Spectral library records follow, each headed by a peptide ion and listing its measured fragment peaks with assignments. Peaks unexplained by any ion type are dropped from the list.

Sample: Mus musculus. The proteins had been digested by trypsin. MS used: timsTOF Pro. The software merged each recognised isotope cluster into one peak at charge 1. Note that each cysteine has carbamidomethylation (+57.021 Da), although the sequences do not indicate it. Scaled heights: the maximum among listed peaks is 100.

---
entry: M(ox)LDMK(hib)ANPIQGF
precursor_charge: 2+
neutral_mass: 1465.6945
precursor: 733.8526
mzs: [333.1560,334.1394,339.2017,351.1655,376.1523,396.2202,453.2457,507.1932,561.3026,657.3217,675.3433,693.3340,721.3243,746.3784,764.3621,774.3521,792.3618,842.4011,878.4116,888.3961,889.3793,906.4037,960.5115,975.4664,1003.4596,1088.5459,1099.5183,1116.5416,1227.5708,1244.5992,1301.6217,1466.6969]
intensities: [10,4,13,22,4,2,5,5,55,4,21,4,24,11,3,4,38,3,5,4,10,100,3,4,32,31,4,90,9,26,29,7]
label: ["y3-H2O","y3-NH3","internal-PIQ","y3","b3","internal-ANPI","internal-NPIQ","b4","y5","b5-CH4SO","y6","a5","b5","y7","a6","b6-H2O","b6","b7-CH4SO","a7","b7-H2O","b7-NH3","b7","y8","a8","b8","a9","b9-NH3","b9","b10-NH3","b10","b11","precursor"]
How sure: probable

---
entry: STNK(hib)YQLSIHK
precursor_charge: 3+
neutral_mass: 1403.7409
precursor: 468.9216
mzs: [397.2550,435.7467,484.2872,680.3242,725.4255,1216.6674,1317.7144,1404.7487]
intensities: [9,3,20,9,7,83,19,100]
label: ["y3","y7-H2O^2+","y4","b5","y6","y9","y10","precursor"]
How sure: probable